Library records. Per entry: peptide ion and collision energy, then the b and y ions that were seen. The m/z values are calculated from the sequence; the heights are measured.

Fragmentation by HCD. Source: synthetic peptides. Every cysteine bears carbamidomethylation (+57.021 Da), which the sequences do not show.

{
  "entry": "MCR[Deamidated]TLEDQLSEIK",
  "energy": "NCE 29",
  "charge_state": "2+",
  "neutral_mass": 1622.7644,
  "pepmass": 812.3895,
  "peaks": [[147.113, 11, "y1"], [260.197, 16, "y2"], [292.078, 66, "b2"], [389.239, 8, "y3"], [449.164, 14, "b3"], [476.271, 26, "y4"], [537.787, 1, "y9++"], [550.211, 7, "b4"], [589.356, 12, "y5"], [618.273, 2, "b10++"], [663.295, 2, "b5"], [666.854, 3, "y11++"], [717.414, 15, "y6"], [746.869, 10, "y12++"], [792.338, 1, "b6"], [832.441, 36, "y7"], [907.365, 2, "b7"], [961.484, 63, "y8"], [1035.423, 2, "b8"], [1074.568, 52, "y9"], [1148.507, 1, "b9"], [1175.615, 100, "y10"], [1332.701, 11, "y11"]]
}

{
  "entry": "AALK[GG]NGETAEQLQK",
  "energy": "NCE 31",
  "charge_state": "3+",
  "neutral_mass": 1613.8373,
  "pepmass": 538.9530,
  "peaks": [[143.081, 67, "b2"], [147.113, 40, "y1"], [249.655, 2, "b4++"], [256.166, 14, "b3"], [275.171, 31, "y2"], [323.182, 3, "y5++"], [335.188, 2, "b6++"], [358.701, 7, "y6++"], [388.255, 31, "y3"], [399.709, 4, "b7++"], [409.224, 17, "y7++"], [450.233, 5, "b8++"], [473.746, 2, "y8++"], [485.751, 2, "b9++"], [498.303, 22, "b4"], [502.256, 2, "y9++"], [516.314, 41, "y4"], [550.273, 7, "b10++"], [559.278, 2, "y10++"], [612.346, 8, "b5"], [645.357, 97, "y5"], [669.368, 8, "b6"], [670.844, 4, "b12++"], [680.347, 49, "y11++"], [716.394, 94, "y6"], [734.873, 1, "b13++"], [736.889, 47, "y12++"], [772.407, 10, "y13++"], [798.410, 16, "b7"], [817.441, 100, "y7"], [899.458, 7, "b8"], [946.484, 8, "y8"], [970.495, 3, "b9"], [1003.505, 20, "y9"], [1099.538, 11, "b10"], [1117.548, 24, "y10"]]
}

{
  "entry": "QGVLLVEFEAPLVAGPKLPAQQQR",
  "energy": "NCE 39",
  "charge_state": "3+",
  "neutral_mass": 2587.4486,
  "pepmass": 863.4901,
  "peaks": [[175.119, 11, "y1"], [186.087, 41, "b2"], [285.156, 100, "b3"], [303.178, 5, "y2"], [364.196, 1, "y6++"], [398.240, 14, "b4"], [431.236, 5, "y3"], [511.324, 3, "b5"], [533.312, 2, "y9++"], [559.295, 5, "y4"], [561.823, 3, "y10++"], [597.341, 7, "y11++"], [630.332, 4, "y5"], [646.875, 9, "y12++"], [703.417, 2, "y13++"], [727.385, 76, "y6"], [751.944, 23, "y14++"], [787.462, 6, "y15++"], [840.469, 17, "y7"], [851.984, 2, "y16++"], [925.518, 3, "y17++"], [968.564, 4, "y8"], [990.039, 2, "y18++"], [1039.573, 2, "y19++"], [1065.616, 26, "y9"], [1122.638, 50, "y10"], [1193.675, 53, "y11"], [1292.743, 15, "y12"], [1405.827, 5, "y13"], [1502.880, 30, "y14"], [1573.917, 5, "y15"], [1702.960, 2, "y16"]]
}

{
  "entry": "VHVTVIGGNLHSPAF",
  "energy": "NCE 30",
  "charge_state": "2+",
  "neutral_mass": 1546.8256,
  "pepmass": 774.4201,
  "peaks": [[166.086, 4, "y1"], [237.135, 100, "b2"], [334.176, 27, "y3"], [336.203, 54, "b3"], [421.208, 10, "y4"], [437.251, 16, "b4"], [536.319, 13, "b5"], [558.267, 11, "y5"], [564.320, 7, "b11++"], [607.836, 5, "b12++"], [649.403, 9, "b6"], [671.351, 2, "y6"], [691.881, 5, "b14++"], [724.886, 7, "y14++"], [877.489, 4, "b9"], [899.437, 15, "y9"], [990.573, 6, "b10"], [1012.521, 20, "y10"], [1111.589, 6, "y11"], [1127.632, 6, "b11"], [1212.637, 22, "y12"], [1214.664, 8, "b12"], [1311.717, 20, "b13"]]
}

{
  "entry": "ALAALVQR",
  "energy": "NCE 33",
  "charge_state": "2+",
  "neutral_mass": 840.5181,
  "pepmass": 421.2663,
  "peaks": [[175.119, 14, "y1"], [185.128, 38, "b2"], [256.166, 22, "b3"], [303.178, 7, "y2"], [327.203, 4, "b4"], [402.246, 19, "y3"], [515.330, 27, "y4"], [586.367, 43, "y5"], [657.404, 100, "y6"], [770.488, 2, "y7"]]
}

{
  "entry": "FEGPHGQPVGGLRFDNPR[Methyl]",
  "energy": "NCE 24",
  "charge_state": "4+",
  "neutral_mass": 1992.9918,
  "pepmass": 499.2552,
  "peaks": [[277.118, 11, "b2"], [377.169, 4, "b7++"], [400.230, 1, "y3"], [414.563, 13, "y11+++"], [425.696, 4, "b8++"], [475.230, 1, "b9++"], [521.943, 13, "y14+++"], [523.281, 38, "y9++"], [554.294, 3, "y15+++"], [572.815, 5, "y10++"], [573.301, 100, "y16+++"], [616.315, 37, "y17+++"], [621.341, 25, "y11++"], [685.370, 2, "y12++"], [713.881, 6, "y13++"], [753.331, 9, "b7"], [782.411, 2, "y14++"]]
}